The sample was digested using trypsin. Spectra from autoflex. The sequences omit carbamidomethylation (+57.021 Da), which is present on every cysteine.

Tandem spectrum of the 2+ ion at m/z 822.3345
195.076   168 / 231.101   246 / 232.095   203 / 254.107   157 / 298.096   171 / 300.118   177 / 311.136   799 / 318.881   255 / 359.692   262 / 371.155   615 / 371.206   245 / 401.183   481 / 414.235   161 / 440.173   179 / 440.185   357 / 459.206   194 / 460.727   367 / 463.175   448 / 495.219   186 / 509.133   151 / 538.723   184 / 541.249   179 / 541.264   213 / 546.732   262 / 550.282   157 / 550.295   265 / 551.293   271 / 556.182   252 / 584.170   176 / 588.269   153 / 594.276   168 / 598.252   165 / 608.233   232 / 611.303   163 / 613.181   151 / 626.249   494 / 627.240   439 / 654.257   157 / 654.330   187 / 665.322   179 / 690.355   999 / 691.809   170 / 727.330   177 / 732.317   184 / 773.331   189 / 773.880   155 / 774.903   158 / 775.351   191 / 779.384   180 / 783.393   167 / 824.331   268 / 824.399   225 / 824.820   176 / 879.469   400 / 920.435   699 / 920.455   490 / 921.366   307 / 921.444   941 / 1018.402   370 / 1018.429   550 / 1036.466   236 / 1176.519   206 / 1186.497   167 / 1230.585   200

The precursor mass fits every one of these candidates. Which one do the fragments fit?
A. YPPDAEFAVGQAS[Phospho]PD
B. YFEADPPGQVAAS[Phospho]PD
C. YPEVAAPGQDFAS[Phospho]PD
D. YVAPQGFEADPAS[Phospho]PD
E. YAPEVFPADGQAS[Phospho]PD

B, peptide YFEADPPGQVAAS[Phospho]PD. Number of matched b and y ions: 2 for A, 7 for B, 1 for C, 1 for D and 1 for E.

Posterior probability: 0.99
Annotated peaks: {"311.136": "b2", "371.155": "y4-H3PO4", "1018.429": "y10", "626.249": "b5", "920.455": "y10-H3PO4", "440.185": "b3", "921.366": "y9", "824.331": "y8", "231.101": "y2", "608.233": "b5-H2O", "541.264": "y6-H3PO4", "773.331": "p-H3PO4++", "300.118": "y3-H3PO4", "1186.497": "y12-H2O", "598.252": "a5"}